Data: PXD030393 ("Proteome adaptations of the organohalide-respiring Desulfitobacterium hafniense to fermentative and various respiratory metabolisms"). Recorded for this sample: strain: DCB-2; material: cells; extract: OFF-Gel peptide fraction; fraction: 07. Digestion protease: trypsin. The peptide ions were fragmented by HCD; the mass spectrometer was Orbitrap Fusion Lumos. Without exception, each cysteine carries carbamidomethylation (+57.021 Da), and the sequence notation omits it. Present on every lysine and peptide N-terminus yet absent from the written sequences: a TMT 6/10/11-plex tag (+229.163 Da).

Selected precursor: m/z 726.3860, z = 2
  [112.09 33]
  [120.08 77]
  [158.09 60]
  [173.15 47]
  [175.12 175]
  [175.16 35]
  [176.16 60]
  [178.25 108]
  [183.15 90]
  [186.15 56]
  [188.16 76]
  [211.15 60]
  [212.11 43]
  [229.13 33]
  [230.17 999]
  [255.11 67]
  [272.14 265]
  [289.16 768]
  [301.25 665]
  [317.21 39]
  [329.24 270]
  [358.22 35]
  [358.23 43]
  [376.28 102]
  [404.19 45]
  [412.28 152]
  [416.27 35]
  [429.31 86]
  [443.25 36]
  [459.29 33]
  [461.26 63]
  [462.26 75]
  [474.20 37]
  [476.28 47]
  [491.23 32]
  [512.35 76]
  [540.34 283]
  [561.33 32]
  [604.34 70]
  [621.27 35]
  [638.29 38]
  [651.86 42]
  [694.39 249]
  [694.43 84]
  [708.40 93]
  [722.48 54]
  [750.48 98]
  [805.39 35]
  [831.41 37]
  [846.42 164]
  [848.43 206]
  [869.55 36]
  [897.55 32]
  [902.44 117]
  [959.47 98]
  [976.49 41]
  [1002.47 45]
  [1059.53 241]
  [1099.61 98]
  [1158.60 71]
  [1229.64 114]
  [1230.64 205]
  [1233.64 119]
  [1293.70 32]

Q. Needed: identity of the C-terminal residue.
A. Residue: arginine (R).

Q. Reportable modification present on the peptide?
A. Yes, list oxidation on M2.

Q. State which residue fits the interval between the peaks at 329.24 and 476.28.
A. The observed gap, 147.04, agrees with the residue mass of methionine (M) with oxidation, 147.04.

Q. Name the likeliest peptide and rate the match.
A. VM[Oxidation]QPIFSDNR
Conf.: firm

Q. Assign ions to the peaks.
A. 112.09 (imm(R-NH3)), 120.08 (imm(F)), 158.09 (y1-NH3), 175.12 (y1), 230.17 (cleaved tag), 272.14 (y2-NH3), 289.16 (y2), 301.25 (a1), 329.24 (b1), 358.22 (PIF internal), 404.19 (y3), 412.28 (b2-CH4SO), 474.20 (y4-NH3), 476.28 (b2), 491.23 (y4), 540.34 (b3-CH4SO), 604.34 (b3), 621.27 (y5-NH3), 638.29 (y5), 694.39 (prec-CH4SO^2+), 750.48 (b5-CH4SO), 831.41 (y7-NH3), 848.43 (y7), 897.55 (b6-CH4SO), 959.47 (y8-NH3), 976.49 (y8), 1059.53 (y9-CH4SO), 1099.61 (b8-CH4SO)

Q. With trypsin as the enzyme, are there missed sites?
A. No site was missed.

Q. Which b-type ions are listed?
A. b1, b2 and b3.

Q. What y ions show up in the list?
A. y1, y2, y3, y4, y5, y7 and y8.

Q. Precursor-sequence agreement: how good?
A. The theoretical m/z is 726.3793, which gives an error of +9.2 ppm.